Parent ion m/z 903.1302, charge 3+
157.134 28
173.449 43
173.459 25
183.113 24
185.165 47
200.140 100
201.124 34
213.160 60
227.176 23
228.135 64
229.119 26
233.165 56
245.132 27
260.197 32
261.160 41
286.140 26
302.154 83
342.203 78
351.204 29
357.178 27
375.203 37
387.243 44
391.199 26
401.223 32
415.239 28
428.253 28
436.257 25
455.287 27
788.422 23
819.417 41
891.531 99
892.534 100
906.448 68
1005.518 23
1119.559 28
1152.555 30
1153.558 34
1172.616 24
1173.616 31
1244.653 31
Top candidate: unknown
Neutral mass: 2706.369 Da

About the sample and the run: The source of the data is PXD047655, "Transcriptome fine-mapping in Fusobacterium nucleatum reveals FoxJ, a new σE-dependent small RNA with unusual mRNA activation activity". Source species: Fusobacterium nucleatum subsp. nucleatum ATCC 23726. Sample conditions: strain: ATCC 23726; material: cells; genome: NZ_CP028109.1. Digested with trypsin. Instrument: Orbitrap Fusion; fragmentation: HCD.